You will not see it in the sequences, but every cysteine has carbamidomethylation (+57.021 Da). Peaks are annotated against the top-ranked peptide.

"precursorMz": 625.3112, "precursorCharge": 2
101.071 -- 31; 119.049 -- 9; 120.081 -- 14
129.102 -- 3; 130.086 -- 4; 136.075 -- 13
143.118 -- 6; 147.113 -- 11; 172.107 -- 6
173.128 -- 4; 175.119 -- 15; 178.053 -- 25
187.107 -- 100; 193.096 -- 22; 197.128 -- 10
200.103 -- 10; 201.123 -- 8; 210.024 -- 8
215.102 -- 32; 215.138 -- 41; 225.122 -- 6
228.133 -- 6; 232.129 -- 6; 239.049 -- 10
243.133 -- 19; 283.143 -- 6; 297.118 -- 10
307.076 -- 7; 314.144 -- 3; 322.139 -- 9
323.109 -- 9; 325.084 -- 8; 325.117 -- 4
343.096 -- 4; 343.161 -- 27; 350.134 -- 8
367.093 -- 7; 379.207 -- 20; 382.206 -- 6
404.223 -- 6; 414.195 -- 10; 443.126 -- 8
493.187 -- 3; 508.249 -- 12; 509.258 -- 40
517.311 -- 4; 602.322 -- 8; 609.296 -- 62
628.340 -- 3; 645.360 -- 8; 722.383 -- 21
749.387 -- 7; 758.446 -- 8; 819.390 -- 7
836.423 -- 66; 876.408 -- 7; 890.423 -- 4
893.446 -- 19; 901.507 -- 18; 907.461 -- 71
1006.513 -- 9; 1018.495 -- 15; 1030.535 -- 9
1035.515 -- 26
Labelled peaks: 175.12 [y1+ +R]; 379.21 [y3+ +GF]; 508.25 [y4+ +E]; 609.30 [y5+ +T]; 722.38 [y6+ +I]; 836.42 [y7+ +N]; 907.46 [y8+ +A]; 1035.52 [y9+ +Q]; 215.10 [b2+ +DV]; 343.16 [b3+ +Q]; 414.20 [b4+ +A]; 819.39 [y7-NH3+]; 1018.50 [y9-NH3+]; 509.26 [y9-H2O++]; 187.11 [a2+]; 172.11 [internal QA-CO]; 197.13 [internal IT-H2O]; 200.10 [internal QA]; 215.14 [internal IT]; 228.13 [internal VQ]; 314.14 [internal QAN]; 101.07 [imm. Q]; 120.08 [imm. F]
Possible peptides:
  DVQANITEGFR | very high
Chemical formula: C53H84N16O19 | Monoisotopic mass: 1248.6099 Da | Precursor error: -1.6 ppm | Matched intensity: 65% | Protein's organism: Dictyostelium discoideum

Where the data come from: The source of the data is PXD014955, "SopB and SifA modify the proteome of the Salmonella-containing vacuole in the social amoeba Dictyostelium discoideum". The study's record names Dictyostelium discoideum and Salmonella enterica subsp. enterica serovar Typhimurium str. 14028S. Digest: trypsin. Instrument used: Q Exactive. Fragmentation used: HCD.